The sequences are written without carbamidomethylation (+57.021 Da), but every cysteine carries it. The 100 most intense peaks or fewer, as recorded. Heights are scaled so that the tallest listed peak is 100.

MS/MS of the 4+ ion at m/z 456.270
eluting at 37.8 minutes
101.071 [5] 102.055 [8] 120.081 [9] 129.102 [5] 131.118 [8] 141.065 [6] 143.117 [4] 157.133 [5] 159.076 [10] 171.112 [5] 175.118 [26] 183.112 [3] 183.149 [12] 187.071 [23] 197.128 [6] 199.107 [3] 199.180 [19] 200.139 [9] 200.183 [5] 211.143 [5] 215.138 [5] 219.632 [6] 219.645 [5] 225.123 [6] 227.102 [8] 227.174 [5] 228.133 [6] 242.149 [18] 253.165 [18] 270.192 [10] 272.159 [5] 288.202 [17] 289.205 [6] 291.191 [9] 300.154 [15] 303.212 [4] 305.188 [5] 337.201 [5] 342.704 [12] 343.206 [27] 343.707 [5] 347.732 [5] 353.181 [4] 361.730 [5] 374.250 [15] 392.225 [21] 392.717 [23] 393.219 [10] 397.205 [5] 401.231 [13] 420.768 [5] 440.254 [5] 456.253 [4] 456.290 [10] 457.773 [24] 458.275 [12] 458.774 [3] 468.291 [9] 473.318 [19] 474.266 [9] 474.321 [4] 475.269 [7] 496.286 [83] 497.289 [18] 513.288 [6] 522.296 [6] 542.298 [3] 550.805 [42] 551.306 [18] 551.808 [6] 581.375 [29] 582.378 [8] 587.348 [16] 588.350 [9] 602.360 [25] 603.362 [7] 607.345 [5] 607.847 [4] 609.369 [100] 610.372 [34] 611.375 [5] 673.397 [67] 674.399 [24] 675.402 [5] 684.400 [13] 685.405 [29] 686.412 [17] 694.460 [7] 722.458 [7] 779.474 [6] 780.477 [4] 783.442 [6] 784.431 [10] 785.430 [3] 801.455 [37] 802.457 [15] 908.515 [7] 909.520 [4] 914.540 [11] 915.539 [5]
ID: not identified

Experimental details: Recorded for this sample: organism: Homo sapiens; material: ancient dental calculus; protein fraction: insoluble (GuHCl). The sample was digested using trypsin.